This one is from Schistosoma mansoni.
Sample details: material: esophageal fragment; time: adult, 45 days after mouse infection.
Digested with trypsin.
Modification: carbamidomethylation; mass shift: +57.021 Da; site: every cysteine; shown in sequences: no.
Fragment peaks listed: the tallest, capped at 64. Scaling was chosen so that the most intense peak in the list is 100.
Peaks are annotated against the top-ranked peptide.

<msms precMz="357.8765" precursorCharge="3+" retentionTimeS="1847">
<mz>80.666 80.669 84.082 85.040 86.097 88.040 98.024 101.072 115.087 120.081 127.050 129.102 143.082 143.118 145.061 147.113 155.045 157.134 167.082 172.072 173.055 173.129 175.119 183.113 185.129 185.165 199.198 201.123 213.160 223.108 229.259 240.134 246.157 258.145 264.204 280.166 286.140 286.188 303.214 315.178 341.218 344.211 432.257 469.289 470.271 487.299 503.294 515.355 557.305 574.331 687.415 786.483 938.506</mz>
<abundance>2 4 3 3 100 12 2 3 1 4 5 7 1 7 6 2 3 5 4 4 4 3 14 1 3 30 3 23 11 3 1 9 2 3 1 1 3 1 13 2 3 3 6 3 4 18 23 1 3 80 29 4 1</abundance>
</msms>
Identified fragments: 86.097 imm. L/I; 574.331 y5; 185.165 internal-IV-CO; 687.415 y6; 503.294 y4; 175.119 y1; 303.214 y2; 88.040 a1; 213.160 internal-IV; 432.257 y3; 145.061 a2; 157.134 internal-LA-CO; 786.483 y7; 173.055 b2; 185.129 internal-LA; 155.045 b2-H2O; 286.140 b3; 84.082 imm. K-NH3; 258.145 a3; 344.211 y6^2+; 557.305 y5-NH3; 286.188 y2-NH3; 115.087 internal-AA-CO; 143.082 internal-AA
Best hit: DGIVLAAEKR
Confidence: 99%
Modified residues: none
Precursor error: -0.7 ppm
Organism: Schistosoma mansoni
Residues the ladder does not order: D1-G2